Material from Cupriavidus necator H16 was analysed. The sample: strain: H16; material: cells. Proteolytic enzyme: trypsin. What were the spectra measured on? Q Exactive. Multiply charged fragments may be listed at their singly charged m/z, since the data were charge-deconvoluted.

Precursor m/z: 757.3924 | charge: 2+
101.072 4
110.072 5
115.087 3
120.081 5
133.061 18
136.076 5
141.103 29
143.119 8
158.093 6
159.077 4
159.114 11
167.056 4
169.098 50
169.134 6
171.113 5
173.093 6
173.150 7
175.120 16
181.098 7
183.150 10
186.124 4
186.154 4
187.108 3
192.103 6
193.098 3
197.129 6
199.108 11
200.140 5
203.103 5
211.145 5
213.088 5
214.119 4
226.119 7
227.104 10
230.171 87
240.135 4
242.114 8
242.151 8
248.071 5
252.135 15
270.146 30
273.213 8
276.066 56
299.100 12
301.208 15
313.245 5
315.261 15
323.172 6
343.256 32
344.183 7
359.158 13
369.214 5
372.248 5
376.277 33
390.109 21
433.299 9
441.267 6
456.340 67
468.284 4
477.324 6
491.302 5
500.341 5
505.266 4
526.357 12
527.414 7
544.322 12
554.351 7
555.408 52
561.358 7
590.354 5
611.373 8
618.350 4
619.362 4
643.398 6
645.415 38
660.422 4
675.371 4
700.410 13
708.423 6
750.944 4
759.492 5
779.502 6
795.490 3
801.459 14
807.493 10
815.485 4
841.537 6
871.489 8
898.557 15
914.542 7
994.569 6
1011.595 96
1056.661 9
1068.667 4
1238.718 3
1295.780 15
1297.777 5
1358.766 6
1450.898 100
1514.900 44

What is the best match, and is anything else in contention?
1. DC[Carbamidomethyl]NLPLTGVGVVNR: 0.99

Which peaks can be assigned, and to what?
y1	175.120
y5	544.322
y6	643.398
y7	700.410
y8	801.459
y9	914.542
y10	1011.595
y12	1238.718
b2	276.066
b3	390.109
y1-NH3	158.093
y10-NH3	994.569
a2	248.071

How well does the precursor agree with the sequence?
The mass error is -1.1 ppm, as the calculated m/z is 757.3932.

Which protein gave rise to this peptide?
CoA transferase subunit B (H16_A1332, Q0KBZ9), residues 161 to 174.

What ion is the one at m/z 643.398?
The peak at m/z 643.398 belongs to y6, i.e. the last 6 residues (VGVVNR), charge 1+.